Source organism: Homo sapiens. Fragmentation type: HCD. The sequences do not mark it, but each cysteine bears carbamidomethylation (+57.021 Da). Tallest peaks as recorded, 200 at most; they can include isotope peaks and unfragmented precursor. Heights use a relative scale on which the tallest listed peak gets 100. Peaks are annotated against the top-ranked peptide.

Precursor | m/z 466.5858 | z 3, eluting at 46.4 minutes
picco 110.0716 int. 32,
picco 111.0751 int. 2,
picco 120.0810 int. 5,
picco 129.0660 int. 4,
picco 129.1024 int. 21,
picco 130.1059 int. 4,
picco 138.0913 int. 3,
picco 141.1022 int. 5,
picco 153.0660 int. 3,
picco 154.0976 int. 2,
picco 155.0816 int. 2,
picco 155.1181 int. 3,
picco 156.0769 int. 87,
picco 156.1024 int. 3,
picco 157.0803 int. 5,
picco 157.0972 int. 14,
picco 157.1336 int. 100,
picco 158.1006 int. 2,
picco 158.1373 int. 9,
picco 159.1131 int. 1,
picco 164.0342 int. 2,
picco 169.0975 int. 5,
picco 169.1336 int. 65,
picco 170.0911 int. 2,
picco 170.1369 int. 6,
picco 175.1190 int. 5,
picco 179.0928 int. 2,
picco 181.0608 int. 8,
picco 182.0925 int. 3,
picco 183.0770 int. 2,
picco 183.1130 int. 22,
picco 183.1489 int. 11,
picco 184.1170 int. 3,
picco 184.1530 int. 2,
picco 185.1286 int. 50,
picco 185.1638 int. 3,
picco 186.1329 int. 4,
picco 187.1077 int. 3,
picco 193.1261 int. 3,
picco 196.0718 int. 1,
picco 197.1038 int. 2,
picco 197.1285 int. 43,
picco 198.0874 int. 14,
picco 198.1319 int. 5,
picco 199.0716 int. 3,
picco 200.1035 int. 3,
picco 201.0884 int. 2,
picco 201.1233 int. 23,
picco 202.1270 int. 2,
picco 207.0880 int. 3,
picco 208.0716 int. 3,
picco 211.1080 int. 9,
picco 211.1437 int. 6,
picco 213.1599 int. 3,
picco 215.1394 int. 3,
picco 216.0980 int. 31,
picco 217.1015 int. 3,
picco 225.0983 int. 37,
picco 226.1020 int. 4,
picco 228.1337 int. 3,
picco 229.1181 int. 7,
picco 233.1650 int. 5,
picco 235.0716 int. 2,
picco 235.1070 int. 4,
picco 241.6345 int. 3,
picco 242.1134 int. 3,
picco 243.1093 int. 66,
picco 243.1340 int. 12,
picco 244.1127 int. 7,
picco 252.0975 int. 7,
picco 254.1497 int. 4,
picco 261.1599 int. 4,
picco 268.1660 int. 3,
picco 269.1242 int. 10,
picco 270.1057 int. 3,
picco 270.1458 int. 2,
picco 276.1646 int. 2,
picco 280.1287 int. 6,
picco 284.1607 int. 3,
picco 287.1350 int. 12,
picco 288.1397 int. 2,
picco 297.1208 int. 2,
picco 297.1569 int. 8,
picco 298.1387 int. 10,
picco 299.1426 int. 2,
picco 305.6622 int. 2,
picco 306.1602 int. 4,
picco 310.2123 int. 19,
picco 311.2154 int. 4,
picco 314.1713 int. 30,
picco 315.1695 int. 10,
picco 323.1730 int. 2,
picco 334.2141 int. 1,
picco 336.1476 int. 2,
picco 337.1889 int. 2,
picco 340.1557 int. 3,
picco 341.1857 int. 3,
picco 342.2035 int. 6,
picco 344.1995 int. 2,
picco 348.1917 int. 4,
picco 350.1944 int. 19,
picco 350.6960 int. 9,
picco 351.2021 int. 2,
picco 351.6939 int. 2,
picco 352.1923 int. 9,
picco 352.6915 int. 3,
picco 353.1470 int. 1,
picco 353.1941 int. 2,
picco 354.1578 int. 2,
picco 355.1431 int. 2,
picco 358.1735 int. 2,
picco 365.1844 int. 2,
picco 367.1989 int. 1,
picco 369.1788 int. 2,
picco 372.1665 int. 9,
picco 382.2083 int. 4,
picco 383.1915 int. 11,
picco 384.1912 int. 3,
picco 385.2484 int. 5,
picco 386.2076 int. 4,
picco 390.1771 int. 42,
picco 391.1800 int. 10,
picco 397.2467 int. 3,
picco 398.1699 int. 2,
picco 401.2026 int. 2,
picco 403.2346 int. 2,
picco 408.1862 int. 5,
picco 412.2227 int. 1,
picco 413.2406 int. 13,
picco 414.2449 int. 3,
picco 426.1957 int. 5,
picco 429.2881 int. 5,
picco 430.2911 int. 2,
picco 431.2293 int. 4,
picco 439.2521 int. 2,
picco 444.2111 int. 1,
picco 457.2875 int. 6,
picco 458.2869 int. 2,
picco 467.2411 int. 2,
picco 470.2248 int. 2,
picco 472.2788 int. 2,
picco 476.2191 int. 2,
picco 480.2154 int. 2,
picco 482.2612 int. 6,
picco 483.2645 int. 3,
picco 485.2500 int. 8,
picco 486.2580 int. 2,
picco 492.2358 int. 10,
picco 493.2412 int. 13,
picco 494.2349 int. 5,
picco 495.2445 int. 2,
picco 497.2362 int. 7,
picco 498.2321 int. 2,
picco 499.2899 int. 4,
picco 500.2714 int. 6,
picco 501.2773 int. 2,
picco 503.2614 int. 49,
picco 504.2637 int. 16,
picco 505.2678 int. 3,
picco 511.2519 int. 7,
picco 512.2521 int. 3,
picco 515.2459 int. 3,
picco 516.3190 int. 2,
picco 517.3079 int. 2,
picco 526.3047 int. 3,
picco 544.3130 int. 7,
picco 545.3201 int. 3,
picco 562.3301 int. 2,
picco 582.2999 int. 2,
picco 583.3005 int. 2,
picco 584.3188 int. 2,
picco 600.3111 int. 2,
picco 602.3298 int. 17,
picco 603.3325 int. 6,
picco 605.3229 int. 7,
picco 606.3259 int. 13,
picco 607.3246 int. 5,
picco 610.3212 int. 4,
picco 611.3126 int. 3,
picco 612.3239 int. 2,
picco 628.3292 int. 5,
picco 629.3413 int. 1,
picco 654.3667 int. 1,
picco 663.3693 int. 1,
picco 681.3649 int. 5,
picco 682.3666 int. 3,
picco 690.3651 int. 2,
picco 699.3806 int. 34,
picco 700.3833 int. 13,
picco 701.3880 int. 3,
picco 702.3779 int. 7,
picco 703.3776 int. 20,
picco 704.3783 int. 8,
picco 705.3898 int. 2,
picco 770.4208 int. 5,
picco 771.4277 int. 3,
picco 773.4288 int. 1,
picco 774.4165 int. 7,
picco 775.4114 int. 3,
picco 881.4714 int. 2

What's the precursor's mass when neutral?
1396.736 Da, from (m/z − 1.00728) × 3.

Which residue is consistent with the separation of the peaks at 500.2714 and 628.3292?
Measured gap 128.0578 versus residue mass 128.0586: a match to glutamine (Q).

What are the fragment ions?
156.0769 y1 +H, 243.1093 y2 +S, 390.1771 y3 +F, 503.2614 y4 +I, 602.3298 y5 +V, 350.1944 y6^2 +P, 770.4208 y7 +A, 185.1286 b2 +AL, 314.1713 b3 +E, 413.2406 b4 +V, 500.2714 b5 +S, 628.3292 b6 +Q, 225.0983 y2-18, 372.1665 y3-18, 485.2500 y4-18, 584.3188 y5-18, 341.1857 y6-18^2, 482.2612 b5-18, 610.3212 b6-18, 157.1336 a2, 472.2788 a5, 141.1022 int(AP-28), 159.1131 int(VS-28), 169.0975 int(AP), 169.1336 int(PV-28), 185.1638 int(VI-28), 187.1077 int(VS), 197.1285 int(PV), 198.0874 int(SQ-18), 200.1035 int(QA), 201.1233 int(EV-28), 211.1080 int(EV-18), 213.1599 int(VI), 215.1394 int(LE-28), 216.0980 int(SQ), 229.1181 int(EV), 233.1650 int(IF-28), 235.1070 int(FS), 243.1340 int(LE), 261.1599 int(IF), 268.1660 int(APV), 269.1242 int(SQA-18), 287.1350 int(SQA), 297.1569 int(QAP), 310.2123 int(PVI), 342.2035 int(LEV), 348.1917 int(IFS), 384.1912 int(SQAP), 444.2111 int(EVSQ), 544.3130 int(PVIFS), 110.0716 imm(H), 120.0810 imm(F), 111.0751 imm(H) M+1, 157.0803 y1 M+1, 158.1373 a2 M+1, 170.1369 int(PV-28) M+1, 186.1329 b2 M+1, 198.1319 int(PV) M+1, 202.1270 int(EV-28) M+1, 217.1015 int(SQ) M+1, 226.1020 y2-18 M+1, 244.1127 y2 M+1, 288.1397 int(SQA) M+1, 311.2154 int(PVI) M+1, 350.6960 y6^2 M+1, 391.1800 y3 M+1, 414.2449 b4 M+1, 483.2645 b5-18 M+1, 486.2580 y4-18 M+1, 501.2773 b5 M+1, 504.2637 y4 M+1, 505.2678 y4 M+2, 545.3201 int(PVIFS) M+1, 603.3325 y5 M+1, 771.4277 y7 M+1

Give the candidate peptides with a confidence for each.
- ALEVSQAPVIFSH | 99%

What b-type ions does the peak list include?
b2, b3, b4, b5 and b6.

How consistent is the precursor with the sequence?
Error +0.4 ppm vs. calculated m/z 466.5856.

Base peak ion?
The signal at m/z 157.1336 corresponds to a2, namely the first 2 residues (AL), charge 1+, minus CO.